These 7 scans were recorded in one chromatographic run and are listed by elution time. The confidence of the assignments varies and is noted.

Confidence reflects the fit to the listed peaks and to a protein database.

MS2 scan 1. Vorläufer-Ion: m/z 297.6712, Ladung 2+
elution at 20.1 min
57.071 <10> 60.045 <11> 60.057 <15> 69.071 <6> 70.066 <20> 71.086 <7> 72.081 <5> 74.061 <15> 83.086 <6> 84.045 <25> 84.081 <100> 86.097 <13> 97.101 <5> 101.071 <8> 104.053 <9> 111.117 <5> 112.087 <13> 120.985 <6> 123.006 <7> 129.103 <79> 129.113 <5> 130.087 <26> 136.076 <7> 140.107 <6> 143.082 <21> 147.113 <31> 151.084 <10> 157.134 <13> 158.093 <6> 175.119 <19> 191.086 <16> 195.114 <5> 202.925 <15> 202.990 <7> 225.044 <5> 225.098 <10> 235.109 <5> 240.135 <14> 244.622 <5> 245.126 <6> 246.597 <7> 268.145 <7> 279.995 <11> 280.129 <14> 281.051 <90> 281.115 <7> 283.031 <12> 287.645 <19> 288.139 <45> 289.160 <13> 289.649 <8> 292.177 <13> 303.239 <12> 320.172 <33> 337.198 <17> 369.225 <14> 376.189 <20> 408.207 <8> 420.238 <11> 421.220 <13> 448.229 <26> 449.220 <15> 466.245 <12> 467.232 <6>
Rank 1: unidentified

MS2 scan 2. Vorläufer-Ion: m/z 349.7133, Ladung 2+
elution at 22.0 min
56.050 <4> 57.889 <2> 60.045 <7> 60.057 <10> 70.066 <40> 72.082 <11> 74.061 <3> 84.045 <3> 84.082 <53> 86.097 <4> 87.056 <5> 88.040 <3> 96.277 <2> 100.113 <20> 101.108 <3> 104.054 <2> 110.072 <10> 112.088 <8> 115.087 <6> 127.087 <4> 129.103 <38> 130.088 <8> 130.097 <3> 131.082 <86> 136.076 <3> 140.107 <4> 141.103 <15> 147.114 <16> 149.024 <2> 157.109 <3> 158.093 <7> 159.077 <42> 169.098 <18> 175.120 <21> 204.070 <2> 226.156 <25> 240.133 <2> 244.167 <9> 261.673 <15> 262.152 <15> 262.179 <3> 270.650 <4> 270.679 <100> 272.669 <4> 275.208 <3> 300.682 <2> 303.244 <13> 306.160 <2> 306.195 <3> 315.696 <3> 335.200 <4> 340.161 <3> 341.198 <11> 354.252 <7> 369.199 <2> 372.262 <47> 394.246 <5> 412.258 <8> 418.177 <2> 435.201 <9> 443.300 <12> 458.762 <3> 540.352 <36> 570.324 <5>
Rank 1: SAPAPKK [0.95]
Fragment matches: [(60.045, "a1"), (70.066, "imm(P)"), (84.082, "imm(K-NH3)"), (101.108, "imm(K)"), (129.103, "y1-H2O"), (130.088, "y1-NH3"), (131.082, "a2"), (141.103, "int(AP-CO)"), (147.114, "y1"), (159.077, "b2"), (169.098, "int(AP)"), (226.156, "int(PK)"), (240.133, "int(APA)"), (270.679, "y5++"), (275.208, "y2"), (306.195, "y6++"), (341.198, "prec-NH3++"), (354.252, "y3-H2O"), (372.262, "y3"), (394.246, "int(PAPK)"), (443.300, "y4"), (540.352, "y5")]

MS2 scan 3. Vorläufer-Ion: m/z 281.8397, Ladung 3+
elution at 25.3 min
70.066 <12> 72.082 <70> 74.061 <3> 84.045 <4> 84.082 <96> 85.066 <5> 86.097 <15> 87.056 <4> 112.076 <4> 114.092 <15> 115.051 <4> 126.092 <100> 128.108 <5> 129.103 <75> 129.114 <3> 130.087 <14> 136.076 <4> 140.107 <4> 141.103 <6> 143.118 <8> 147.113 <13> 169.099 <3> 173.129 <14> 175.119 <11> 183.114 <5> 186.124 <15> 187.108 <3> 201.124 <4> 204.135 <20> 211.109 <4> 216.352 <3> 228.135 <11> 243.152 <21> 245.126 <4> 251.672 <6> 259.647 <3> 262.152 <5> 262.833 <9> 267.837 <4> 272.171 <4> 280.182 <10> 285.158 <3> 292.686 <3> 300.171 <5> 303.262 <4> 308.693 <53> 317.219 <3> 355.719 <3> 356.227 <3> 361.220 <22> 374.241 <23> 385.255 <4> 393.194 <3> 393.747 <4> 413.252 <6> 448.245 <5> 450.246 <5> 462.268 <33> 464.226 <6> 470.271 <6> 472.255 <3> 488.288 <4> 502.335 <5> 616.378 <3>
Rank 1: no confident match

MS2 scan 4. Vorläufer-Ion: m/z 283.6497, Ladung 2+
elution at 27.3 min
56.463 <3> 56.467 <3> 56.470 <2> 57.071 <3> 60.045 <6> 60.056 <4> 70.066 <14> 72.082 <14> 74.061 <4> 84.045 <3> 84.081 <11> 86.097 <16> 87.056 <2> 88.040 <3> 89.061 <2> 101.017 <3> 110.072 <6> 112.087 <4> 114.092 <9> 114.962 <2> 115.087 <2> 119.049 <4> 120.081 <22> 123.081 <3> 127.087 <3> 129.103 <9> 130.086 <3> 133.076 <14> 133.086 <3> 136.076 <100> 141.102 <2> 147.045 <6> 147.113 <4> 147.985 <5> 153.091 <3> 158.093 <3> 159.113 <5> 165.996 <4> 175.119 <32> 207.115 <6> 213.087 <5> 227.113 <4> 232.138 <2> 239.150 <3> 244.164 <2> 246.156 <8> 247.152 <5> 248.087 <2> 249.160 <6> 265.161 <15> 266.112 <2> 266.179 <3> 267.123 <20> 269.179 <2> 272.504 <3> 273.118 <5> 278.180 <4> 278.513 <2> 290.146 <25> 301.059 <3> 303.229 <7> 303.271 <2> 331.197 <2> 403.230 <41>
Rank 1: no peptide assigned

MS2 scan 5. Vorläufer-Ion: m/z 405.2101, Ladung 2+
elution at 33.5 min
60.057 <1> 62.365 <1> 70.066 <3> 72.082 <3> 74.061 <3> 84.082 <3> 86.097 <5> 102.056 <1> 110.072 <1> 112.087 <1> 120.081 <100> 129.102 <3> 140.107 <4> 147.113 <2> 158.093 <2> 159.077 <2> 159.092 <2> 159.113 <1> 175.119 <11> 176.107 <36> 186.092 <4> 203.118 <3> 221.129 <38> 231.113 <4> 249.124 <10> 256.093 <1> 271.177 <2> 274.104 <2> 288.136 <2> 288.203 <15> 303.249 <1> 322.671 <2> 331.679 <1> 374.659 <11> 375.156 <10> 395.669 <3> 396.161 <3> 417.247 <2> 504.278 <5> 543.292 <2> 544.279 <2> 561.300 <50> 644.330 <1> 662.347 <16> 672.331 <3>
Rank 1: FTGSEIR [0.98]
Fragment matches: [(74.061, "imm(T)"), (86.097, "imm(L/I)"), (102.056, "imm(E)"), (112.087, "imm(R-NH3)"), (120.081, "imm(F)"), (158.093, "y1-NH3"), (159.077, "int(TG)"), (175.119, "y1"), (221.129, "a2"), (231.113, "b2-H2O"), (249.124, "b2"), (256.093, "int(GSE-H2O)"), (271.177, "y2-NH3"), (274.104, "int(GSE)"), (288.136, "b3-H2O"), (288.203, "y2"), (322.671, "y6-H2O++"), (331.679, "y6++"), (417.247, "y3"), (504.278, "y4"), (543.292, "y5-H2O"), (561.300, "y5"), (662.347, "y6")]

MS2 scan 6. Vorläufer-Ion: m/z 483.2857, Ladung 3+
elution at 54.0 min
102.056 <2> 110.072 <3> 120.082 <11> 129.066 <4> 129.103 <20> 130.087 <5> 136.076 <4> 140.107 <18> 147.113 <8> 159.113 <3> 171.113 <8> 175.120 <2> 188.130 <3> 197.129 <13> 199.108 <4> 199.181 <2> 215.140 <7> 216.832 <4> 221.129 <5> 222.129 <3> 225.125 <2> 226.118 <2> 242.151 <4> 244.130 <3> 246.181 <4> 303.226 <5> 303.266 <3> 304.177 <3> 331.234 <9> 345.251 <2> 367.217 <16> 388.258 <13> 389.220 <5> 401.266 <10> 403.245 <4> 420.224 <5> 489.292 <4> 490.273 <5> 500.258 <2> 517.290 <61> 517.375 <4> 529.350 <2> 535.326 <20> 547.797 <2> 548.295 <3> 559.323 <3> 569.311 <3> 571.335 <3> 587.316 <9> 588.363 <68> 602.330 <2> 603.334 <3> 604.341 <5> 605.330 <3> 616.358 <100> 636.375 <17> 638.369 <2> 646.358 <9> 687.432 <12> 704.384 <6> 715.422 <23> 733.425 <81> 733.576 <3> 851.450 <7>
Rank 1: none found

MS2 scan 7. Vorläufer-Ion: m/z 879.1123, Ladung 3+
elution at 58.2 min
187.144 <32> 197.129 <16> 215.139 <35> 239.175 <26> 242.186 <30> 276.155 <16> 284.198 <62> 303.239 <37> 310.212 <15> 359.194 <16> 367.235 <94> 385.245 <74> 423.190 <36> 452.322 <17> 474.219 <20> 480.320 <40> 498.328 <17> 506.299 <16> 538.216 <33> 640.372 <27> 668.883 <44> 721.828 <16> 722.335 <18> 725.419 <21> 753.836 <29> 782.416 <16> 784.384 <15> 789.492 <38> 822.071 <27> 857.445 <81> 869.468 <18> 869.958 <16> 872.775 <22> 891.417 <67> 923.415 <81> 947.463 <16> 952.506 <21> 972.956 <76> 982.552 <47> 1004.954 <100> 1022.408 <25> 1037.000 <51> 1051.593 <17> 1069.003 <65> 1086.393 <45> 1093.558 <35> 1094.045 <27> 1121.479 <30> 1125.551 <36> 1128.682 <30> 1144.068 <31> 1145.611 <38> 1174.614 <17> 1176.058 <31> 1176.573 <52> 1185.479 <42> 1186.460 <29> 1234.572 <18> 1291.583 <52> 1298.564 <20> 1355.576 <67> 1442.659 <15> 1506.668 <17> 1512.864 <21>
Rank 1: not identified

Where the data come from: Sample from Homo sapiens. Sample details: strain: U2OS; material: cells (histone gel bands from total extract). The peptides come from proteins digested with trypsin. Tandem mass spectra were obtained on Q Exactive HF by means of HCD fragmentation.